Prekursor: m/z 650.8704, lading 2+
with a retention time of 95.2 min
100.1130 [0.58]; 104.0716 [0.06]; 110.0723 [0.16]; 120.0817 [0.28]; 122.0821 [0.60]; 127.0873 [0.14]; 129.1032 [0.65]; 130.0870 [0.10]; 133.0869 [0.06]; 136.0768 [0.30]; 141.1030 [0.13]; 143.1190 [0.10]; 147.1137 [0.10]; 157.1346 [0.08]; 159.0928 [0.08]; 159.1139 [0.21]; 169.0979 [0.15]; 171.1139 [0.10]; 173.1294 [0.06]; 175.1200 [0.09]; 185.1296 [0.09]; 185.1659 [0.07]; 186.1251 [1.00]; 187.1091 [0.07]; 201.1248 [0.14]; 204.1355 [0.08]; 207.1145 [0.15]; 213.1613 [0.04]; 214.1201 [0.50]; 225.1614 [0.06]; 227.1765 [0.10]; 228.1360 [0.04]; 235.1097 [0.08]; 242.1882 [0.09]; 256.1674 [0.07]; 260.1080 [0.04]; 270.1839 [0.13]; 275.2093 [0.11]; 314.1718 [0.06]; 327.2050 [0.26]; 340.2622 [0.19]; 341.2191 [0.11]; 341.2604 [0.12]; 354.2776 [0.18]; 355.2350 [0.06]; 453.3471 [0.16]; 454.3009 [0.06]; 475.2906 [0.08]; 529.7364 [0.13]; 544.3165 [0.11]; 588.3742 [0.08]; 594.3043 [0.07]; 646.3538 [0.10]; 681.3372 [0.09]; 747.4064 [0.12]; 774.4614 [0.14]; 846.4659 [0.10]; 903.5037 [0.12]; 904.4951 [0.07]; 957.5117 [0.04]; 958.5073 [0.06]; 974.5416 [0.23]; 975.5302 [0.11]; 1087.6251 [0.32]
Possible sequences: {"NVLAEWLAEKK": 0.99}
Mods: none
Chemical formula: C60H97N15O17
Calculated monoisotopic mass: 1299.7187 Da
Error: +5.8 ppm
Explained intensity: 39%
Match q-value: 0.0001
Precursor neutral mass: 1299.726 Da
Stretches of unproven order: N1-V2, A8-E9
Marked peaks: y_1 147.1137 | y_2 275.2093 | y_4 475.2906 | y_5 588.3742 | y_6 774.4614 | y_7 903.5037 | y_8 974.5416 | y_9 1087.6251 | y_9²⁺ 544.3165 | b_2 214.1201 | b_3 327.2050 | y_1-H2O 129.1032 | y_1-NH3 130.0870 | y_8-NH3 957.5117 | a_2 186.1251 | int(LAE) 314.1718 | imm W 159.0928
Likely interfering peptide: GLVALVTGGASGLGK, charge 2, m/z 650.39; its peaks: b_2 171.1139 | y_2 204.1355 | b_3 270.1839 | b_4 341.2191 | y_8 646.3538 | y_9 747.4064

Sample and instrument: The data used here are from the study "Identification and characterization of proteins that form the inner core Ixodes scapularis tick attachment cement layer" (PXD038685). The study's record names Ixodes scapularis and Oryctolagus cuniculus. Sample details: extract: urea protein extract, trypsin digest. Digestion of the proteins employed trypsin. The mass spectrometer used for acquisition was Q Exactive HF.